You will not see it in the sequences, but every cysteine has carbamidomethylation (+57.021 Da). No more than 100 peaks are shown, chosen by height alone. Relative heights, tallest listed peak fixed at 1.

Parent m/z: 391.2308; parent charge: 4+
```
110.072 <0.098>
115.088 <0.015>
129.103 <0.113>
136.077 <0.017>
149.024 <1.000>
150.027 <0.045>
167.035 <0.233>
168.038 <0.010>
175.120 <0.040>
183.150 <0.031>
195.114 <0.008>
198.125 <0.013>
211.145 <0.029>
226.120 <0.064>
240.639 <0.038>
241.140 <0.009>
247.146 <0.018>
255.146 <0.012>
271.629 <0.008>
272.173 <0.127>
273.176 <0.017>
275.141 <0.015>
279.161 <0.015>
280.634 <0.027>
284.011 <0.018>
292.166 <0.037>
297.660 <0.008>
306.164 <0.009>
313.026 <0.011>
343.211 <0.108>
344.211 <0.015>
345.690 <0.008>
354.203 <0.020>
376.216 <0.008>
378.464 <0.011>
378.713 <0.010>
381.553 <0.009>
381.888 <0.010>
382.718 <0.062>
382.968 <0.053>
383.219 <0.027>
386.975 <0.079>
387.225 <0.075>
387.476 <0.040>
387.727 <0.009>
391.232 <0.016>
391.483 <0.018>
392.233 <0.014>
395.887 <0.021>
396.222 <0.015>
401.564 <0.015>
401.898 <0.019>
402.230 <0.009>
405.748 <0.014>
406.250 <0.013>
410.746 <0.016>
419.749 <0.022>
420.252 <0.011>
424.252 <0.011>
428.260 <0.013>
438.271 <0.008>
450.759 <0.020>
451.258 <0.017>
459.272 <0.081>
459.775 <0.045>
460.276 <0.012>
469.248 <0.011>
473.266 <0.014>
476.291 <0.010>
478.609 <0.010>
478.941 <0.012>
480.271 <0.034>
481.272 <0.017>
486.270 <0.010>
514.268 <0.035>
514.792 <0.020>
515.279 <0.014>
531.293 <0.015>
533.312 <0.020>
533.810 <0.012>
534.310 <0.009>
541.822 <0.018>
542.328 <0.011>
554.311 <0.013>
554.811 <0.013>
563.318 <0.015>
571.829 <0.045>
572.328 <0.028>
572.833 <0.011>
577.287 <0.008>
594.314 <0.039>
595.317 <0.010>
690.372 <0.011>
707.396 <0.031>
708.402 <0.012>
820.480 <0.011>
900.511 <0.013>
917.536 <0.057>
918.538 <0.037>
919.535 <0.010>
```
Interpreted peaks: 175.120 is y1 | 272.173 is y2 | 343.211 is y3 | 480.271 is y4 | 240.639 is y4^2 | 594.314 is y5 | 297.660 is y5^2 | 707.396 is y6 | 354.203 is y6^2 | 820.480 is y7 | 410.746 is y7^2 | 917.536 is y8 | 459.272 is y8^2 | 571.829 is y10^2 | 381.553 is y10^3 | 424.252 is y11^3 | 478.609 is y12^3 | 292.166 is b2 | 428.260 is b7^2 | 541.822 is b9^2 | 255.146 is y2-17 | 577.287 is y5-17 | 690.372 is y6-17 | 345.690 is y6-17^2 | 900.511 is y8-17 | 450.759 is y8-17^2 | 514.792 is y9-17^2 | 563.318 is y10-17^2 | 275.141 is b2-17 | 419.749 is b7-17^2 | 476.291 is b8-17^2 | 533.312 is b9-17^2 | 386.975 is p-17^4 | 391.232 is p^4 | 438.271 is int(PLIN) | 110.072 is immonium H | 136.077 is immonium Y | 241.140 is y4^2 M+1 | 273.176 is y2 M+1 | 344.211 is y3 M+1 | 381.888 is y10^3 M+1 | 387.225 is p-17^4 M+1 | 387.476 is p-17^4 M+2 | 387.727 is p-17^4 M+3 | 391.483 is p^4 M+1 | 420.252 is b7-17^2 M+1 | 451.258 is y8-17^2 M+1 | 459.775 is y8^2 M+1 | 460.276 is y8^2 M+2 | 478.941 is y12^3 M+1 | 481.272 is y4 M+1 | 533.810 is b9-17^2 M+1 | 534.310 is b9-17^2 M+2 | 542.328 is b9^2 M+1 | 572.328 is y10^2 M+1 | 572.833 is y10^2 M+2 | 595.317 is y5 M+1 | 708.402 is y6 M+1 | 918.538 is y8 M+1 | 919.535 is y8 M+2
Match: KYKPQPLINHAPR
Match confidence: firm
Mods: none
Formula: C72H116N22O17
Calculated mass: 1560.8889 Da
Share of listed intensity explained: 43%
From protein: Cyclin-dependent kinase 17 (CDK17, Q00537)
Residues: 429-441
Species: Homo sapiens
Precursor neutral mass: 1560.894 Da

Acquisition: This sample is of Homo sapiens origin. The peptide ions were fragmented by HCD.